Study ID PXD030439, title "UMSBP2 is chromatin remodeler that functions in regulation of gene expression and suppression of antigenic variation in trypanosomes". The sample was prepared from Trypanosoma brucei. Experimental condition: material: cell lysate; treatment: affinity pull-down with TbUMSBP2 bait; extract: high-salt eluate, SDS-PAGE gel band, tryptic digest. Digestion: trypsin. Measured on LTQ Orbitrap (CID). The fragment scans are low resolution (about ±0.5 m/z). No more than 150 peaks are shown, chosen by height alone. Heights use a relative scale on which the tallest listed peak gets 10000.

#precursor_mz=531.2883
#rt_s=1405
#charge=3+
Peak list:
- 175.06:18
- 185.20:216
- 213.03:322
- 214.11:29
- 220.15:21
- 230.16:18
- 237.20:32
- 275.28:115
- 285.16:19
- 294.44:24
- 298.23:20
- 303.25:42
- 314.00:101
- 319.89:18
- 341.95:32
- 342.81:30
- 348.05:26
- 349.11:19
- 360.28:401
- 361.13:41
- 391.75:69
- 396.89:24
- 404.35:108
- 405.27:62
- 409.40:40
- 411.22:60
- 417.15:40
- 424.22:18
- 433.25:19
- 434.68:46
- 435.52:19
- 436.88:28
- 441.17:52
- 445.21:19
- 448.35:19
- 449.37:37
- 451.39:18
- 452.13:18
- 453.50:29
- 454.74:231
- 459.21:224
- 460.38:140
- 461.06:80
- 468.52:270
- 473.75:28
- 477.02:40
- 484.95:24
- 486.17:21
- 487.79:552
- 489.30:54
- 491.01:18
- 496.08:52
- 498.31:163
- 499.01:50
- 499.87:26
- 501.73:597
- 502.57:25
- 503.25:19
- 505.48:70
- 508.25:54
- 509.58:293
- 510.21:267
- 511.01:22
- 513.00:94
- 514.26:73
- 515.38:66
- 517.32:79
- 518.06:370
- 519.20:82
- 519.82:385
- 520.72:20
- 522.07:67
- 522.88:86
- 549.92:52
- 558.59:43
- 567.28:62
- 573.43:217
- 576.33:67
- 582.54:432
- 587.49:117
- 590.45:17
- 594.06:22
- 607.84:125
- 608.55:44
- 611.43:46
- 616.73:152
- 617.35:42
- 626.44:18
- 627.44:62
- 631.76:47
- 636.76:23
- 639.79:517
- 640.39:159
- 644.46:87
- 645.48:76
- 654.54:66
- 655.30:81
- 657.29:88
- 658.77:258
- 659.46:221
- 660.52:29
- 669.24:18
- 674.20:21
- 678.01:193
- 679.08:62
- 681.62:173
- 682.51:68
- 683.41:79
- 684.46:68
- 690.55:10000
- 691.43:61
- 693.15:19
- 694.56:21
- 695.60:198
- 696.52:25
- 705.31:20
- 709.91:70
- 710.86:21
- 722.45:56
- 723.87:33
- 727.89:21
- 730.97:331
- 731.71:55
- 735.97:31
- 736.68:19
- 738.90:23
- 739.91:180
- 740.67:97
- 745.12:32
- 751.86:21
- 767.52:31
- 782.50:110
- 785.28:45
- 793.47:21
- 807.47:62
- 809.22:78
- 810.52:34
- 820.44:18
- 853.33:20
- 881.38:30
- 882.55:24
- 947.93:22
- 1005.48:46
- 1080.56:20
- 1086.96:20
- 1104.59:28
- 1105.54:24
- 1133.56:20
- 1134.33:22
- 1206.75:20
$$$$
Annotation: 360.28 = y3 | 459.21 = y4 | 468.52 = y8++ | 518.06 = y9++ | 582.54 = y10++ | 639.79 = y11++ | 690.55 = y12++ | 213.03 = b2 | 573.43 = y10-H2O++ | 730.97 = y13-H2O++ | 185.20 = a2 | 361.13 = y3 isotope
Matches: {"IVTDEVKYGQVGQR": "99%"}
Error: +4.1 ppm
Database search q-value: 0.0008
Order not shown by the fragments: I1-V2, K7-Q10, G12-R14